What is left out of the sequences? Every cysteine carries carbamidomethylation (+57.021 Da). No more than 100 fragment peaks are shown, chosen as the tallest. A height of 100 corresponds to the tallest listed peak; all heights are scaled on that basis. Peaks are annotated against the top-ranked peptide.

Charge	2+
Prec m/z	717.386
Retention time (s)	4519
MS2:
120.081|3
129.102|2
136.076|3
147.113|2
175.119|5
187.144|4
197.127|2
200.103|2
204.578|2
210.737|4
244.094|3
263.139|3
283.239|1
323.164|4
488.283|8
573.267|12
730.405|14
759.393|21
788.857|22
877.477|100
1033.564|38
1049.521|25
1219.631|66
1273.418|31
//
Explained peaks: y1 +R 175.119, y4 +ALE 488.283, y6 +LE 730.405, y7 +F 877.477, y9 +GV 1033.564, y11 +GE 1219.631, b2-H2O 197.127, a2 187.144, internal GEG 244.094, Imm-F 120.081
Possible sequences:
- ITGEGVFLEALER | very high, 99%
Molecular formula: C64H104N16O21 | Monoisotopic mass: 1432.7562 Da | Backbone bonds with an ion: 6 of 12 | Source protein: fumarate hydratase (CHLRE_06g254400v5, A8HYA9) | Residues: 377-389 | Species: Chlamydomonas reinhardtii | Precursor neutral mass: 1432.757 Da

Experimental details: The material is from Chlamydomonas reinhardtii. The study examines how UV-B exposure changes the proteome of the green alga Chlamydomonas reinhardtii, with attention to photoprotection and light-harvesting complex proteins. Cells were exposed to UV-B or kept under a UV-B-blocking filter, both under dim white light, for 16 h, in three biological replicates each. The sample: material: cells, membrane-enriched pellet; treatment: control (UV-B blocked); time: 16 h; medium: High Salt Medium. Digestion: trypsin. The measurements were made on Q Exactive HF.